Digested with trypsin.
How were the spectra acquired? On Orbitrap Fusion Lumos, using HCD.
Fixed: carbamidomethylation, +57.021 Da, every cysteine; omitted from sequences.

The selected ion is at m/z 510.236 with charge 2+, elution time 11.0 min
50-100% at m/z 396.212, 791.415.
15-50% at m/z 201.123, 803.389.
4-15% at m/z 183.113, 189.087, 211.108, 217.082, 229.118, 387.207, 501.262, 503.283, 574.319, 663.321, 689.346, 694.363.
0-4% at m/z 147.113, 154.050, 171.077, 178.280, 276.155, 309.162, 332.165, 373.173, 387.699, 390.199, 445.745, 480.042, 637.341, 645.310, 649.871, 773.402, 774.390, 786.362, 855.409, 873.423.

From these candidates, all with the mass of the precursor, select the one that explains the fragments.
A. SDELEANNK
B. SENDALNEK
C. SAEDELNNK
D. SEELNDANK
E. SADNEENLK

Answer B: SENDALNEK. Matched ions (b and y): 1 for A, 8 for B, 2 for C, 3 for D and 2 for E.

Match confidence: 99%
Peaks accounted for: y1 (147.113), a2 (189.087), b2 (217.082), y2 (276.155), y3-NH3 (373.173), y3 (390.199), y4 (503.283), y5 (574.319), y6 (689.346), y7-NH3 (786.362), y7 (803.389)
Probably co-isolated: EVPGNRGYK (2+, m/z 510.27): b2 (229.118), y5 (637.341), y6 (694.363), y7 (791.415), b8 (873.423)